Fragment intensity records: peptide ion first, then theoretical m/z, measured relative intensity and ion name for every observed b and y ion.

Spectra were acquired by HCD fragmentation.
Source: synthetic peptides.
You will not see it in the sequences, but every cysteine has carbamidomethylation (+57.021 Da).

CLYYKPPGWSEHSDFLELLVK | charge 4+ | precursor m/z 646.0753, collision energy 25
[147.11,5] "y1"
[246.18,1] "y2"
[274.12,20] "b2"
[359.27,1] "y3"
[413.20,1] "b6 2+"
[437.19,8] "b3"
[506.90,3] "b12 3+"
[574.25,3] "b14 3+"
[600.83,1] "y10 2+"
[618.65,14] "y16 3+"
[623.28,3] "b15 3+"
[661.35,8] "y17 3+"
[708.87,3] "y12 2+"
[714.48,3] "y6"
[715.71,15] "y18 3+"
[770.06,100] "y19 3+"
[801.91,1] "y13 2+"
[807.75,8] "y20 3+"
[878.95,6] "y15 2+"
[927.48,36] "y16 2+"
[976.57,3] "y8"
[991.52,3] "y17 2+"
[1055.47,5] "b17 2+"
[1063.60,1] "y9"

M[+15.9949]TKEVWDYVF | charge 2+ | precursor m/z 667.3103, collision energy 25
[166.09,22] "y1"
[249.09,2] "b2"
[265.15,31] "y2"
[377.19,1] "b3"
[396.19,1] "b6 2+"
[428.22,1] "y3"
[453.70,31] "b7 2+"
[506.23,2] "b4"
[535.24,63] "b8 2+"
[584.77,9] "b9 2+"
[605.30,10] "b5"
[791.38,9] "b6"
[906.40,82] "b7"
[1069.47,100] "b8"
[1168.53,13] "b9"

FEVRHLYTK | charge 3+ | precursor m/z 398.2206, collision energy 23
[147.11,12] "y1"
[248.16,14] "y2"
[262.66,5] "y4 2+"
[266.65,2] "b4 2+"
[277.12,18] "b2"
[331.19,3] "y5 2+"
[335.18,12] "b5 2+"
[391.72,15] "b6 2+"
[409.24,9] "y6 2+"
[411.22,18] "y3"
[458.77,100] "y7 2+"
[473.25,11] "b7 2+"
[523.29,82] "y8 2+"
[524.31,22] "y4"
[532.29,4] "b4"
[661.37,1] "y5"
[669.35,11] "b5"
[782.43,3] "b6"

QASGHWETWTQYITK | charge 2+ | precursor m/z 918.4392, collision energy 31
[147.11,26] "y1"
[200.10,6] "b2"
[248.16,100] "y2"
[361.24,36] "y3"
[481.22,30] "b5"
[524.31,32] "y4"
[542.24,3] "b9 2+"
[592.76,6] "b10 2+"
[652.37,14] "y5"
[656.79,20] "b11 2+"
[667.29,19] "b6"
[738.32,14] "b12 2+"
[746.86,29] "y11 2+"
[753.41,32] "y6"
[775.38,13] "y12 2+"
[796.34,19] "b7"
[818.89,30] "y13 2+"
[845.39,3] "b14 2+"
[854.41,61] "y14 2+"
[897.38,6] "b8"
[939.49,28] "y7"
[1040.54,42] "y8"
[1083.46,12] "b9"
[1169.58,46] "y9"
[1184.51,14] "b10"
[1312.57,12] "b11"
[1355.66,59] "y10"
[1475.63,14] "b12"
[1492.72,4] "y11"
[1636.78,6] "y13"

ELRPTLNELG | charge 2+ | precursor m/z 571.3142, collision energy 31
[189.12,14] "y2"
[243.13,2] "b2"
[399.24,8] "b3"
[412.73,7] "b7 2+"
[477.26,15] "b8 2+"
[533.80,2] "b9 2+"
[597.34,5] "b5"
[710.42,18] "b6"
[824.46,37] "b7"
[899.49,2] "y8"
[953.51,100] "b8"

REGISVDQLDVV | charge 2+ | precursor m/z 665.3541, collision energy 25
[118.09,5] "y1"
[217.15,29] "y2"
[286.15,2] "b2"
[332.18,4] "y3"
[379.20,6] "b7 2+"
[443.22,18] "b8 2+"
[445.27,2] "y4"
[456.26,21] "b4"
[499.77,19] "b9 2+"
[543.29,11] "b5"
[557.28,100] "b10 2+"
[573.32,1] "y5"
[606.81,21] "b11 2+"
[642.36,35] "b6"
[757.38,15] "b7"
[885.44,27] "b8"
[998.53,19] "b9"
[1113.55,81] "b10"
[1212.62,6] "b11"

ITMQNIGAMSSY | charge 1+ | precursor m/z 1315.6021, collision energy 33
[182.08,4] "y1"
[215.14,13] "b2"
[269.11,7] "y2"
[346.18,2] "b3"
[356.15,7] "y3"
[474.24,25] "b4"
[558.22,3] "y5"
[588.28,100] "b5"
[701.37,42] "b6"
[728.33,14] "y7"
[758.39,7] "b7"
[829.42,17] "b8"
[842.37,4] "y8"
[960.46,5] "b9"

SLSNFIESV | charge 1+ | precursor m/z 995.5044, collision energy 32
[118.09,3] "y1"
[201.12,27] "b2"
[205.12,5] "y2"
[288.16,9] "b3"
[402.20,21] "b4"
[447.24,4] "y4"
[549.27,100] "b5"
[662.35,12] "b6"
[791.39,4] "b7"

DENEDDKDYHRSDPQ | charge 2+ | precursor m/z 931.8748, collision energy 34
[147.08,14] "y1"
[244.13,100] "y2"
[245.08,22] "b2"
[359.12,17] "b3"
[451.71,2] "y7 2+"
[488.16,5] "b4"
[509.22,4] "y8 2+"
[573.27,5] "y9 2+"
[602.29,15] "y5"
[603.19,3] "b5"
[630.78,9] "y10 2+"
[688.30,12] "y11 2+"
[718.22,3] "b6"
[739.35,21] "y6"
[752.82,11] "y12 2+"
[809.84,10] "y13 2+"
[810.31,56] "b13 2+"
[846.31,2] "b7"
[858.84,5] "b14 2+"
[874.36,7] "y14 2+"
[902.41,41] "y7"
[961.34,13] "b8"
[1017.44,42] "y8"
[1124.40,2] "b9"
[1145.53,14] "y9"
[1260.56,12] "y10"
[1375.59,18] "y11"
[1417.56,2] "b11"
[1504.63,7] "y12"
[1619.62,28] "b13"

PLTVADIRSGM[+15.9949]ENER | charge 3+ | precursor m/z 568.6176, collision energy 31
[175.12,7] "y1"
[211.14,24] "b2"
[312.19,12] "b3"
[411.26,1] "b4"
[418.20,3] "y3"
[554.26,76] "y9 2+"
[597.32,5] "b6"
[611.78,6] "y10 2+"
[647.30,21] "y11 2+"
[696.83,22] "y12 2+"
[747.35,100] "y13 2+"
[803.90,32] "y14 2+"
[838.34,2] "y7"

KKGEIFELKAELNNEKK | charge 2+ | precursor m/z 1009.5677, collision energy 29
[147.11,2] "y1"
[257.20,14] "b2"
[275.21,15] "y2"
[404.25,4] "y3"
[443.26,9] "b4"
[518.29,7] "y4"
[556.35,21] "b5"
[632.34,10] "y5"
[703.41,12] "b6"
[745.42,12] "y6"
[750.92,2] "b13 2+"
[807.95,4] "b14 2+"
[832.46,13] "b7"
[852.96,2] "y14 2+"
[872.47,25] "b15 2+"
[874.46,9] "y7"
[881.47,38] "y15 2+"
[936.51,62] "b16 2+"
[945.54,100] "b8"
[1073.64,35] "b9"
[1144.67,9] "b10"
[1186.68,14] "y10"
[1273.72,10] "b11"
[1315.72,11] "y11"
[1386.80,4] "b12"
[1462.79,20] "y12"
[1500.84,2] "b13"
[1575.87,6] "y13"
[1614.89,2] "b14"
[1743.93,6] "b15"
[1761.94,4] "y15"

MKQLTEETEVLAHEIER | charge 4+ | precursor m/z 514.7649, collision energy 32
[175.12,34] "y1"
[251.15,4] "b4 2+"
[260.14,17] "b2"
[301.67,9] "b5 2+"
[304.16,12] "y2"
[342.18,67] "y5 2+"
[366.19,8] "b6 2+"
[377.70,58] "y6 2+"
[388.20,23] "b3"
[399.55,7] "y10 3+"
[417.25,29] "y3"
[430.71,2] "b7 2+"
[434.24,81] "y7 2+"
[483.77,87] "y8 2+"
[501.29,18] "b4"
[546.29,59] "y4"
[548.29,54] "y9 2+"
[598.82,80] "y10 2+"
[602.33,11] "b5"
[642.34,16] "y16 3+"
[651.83,2] "b11 2+"
[663.34,42] "y11 2+"
[683.35,84] "y5"
[727.86,18] "y12 2+"
[731.38,25] "b6"
[754.38,100] "y6"
[778.38,8] "y13 2+"
[834.93,3] "y14 2+"
[860.42,4] "b7"
[867.47,64] "y7"
[898.95,2] "y15 2+"
[966.54,20] "y8"
[1090.51,3] "b9"
[1095.58,7] "y9"
[1196.63,3] "y10"